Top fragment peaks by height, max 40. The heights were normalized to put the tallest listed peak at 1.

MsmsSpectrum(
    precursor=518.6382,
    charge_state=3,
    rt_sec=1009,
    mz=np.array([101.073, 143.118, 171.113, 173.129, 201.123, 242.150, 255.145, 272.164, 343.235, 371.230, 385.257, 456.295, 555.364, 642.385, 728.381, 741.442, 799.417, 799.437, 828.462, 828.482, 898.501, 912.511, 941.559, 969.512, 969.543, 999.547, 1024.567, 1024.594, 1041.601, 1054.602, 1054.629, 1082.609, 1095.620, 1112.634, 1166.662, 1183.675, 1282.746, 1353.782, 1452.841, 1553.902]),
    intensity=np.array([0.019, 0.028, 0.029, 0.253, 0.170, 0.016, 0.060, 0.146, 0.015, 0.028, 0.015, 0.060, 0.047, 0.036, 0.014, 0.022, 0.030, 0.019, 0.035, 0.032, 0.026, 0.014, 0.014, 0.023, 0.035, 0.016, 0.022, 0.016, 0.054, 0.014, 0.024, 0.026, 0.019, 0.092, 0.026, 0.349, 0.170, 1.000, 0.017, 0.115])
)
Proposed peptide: TVAVAAGRSWVAIPR [firm, 99%]
Mods: none
Chemical formula: C70H116N22O18
Calculated mass: 1552.8838 Da
Precursor mass error: +5.8 ppm
Explained intensity: 89%
Cleavages seen: 12 of 14
Taxon: Homo sapiens
Neutral mass: 1552.893 Da
Identified fragments: y3 385.26, y4 456.30, y5 555.36, y6 741.44, y7 828.48, y9 1041.60, y10 1112.63, y11 1183.68, y13 1353.78, y14 1452.84, b2 201.12, b3 272.16, b4 371.23, b10 999.55, b13 1282.75, y2-NH3 255.15, y9-NH3 1024.57, y10-NH3 1095.62, y11-NH3 1166.66, a2 173.13, a4 343.24, precursor 1553.90, int. VA-CO 143.12, int. VA 171.11, int. AVA 242.15

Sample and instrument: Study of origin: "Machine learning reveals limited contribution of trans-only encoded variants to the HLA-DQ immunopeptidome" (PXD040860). Organism of origin: Homo sapiens. Recorded for this sample: run type: fraction series; strain: IHW09090; material: HLA-homozygous B lymphoblastoid cells; medium: RPMI with 15% fetal bovine serum and sodium pyruvate; extract: HLA-DQ-bound peptides (SPVL3 antibody affinity eluate); fraction: RP-HPLC fraction 22. The peptides were not produced by a protease digestion step. What were the spectra measured on? TripleTOF 5600.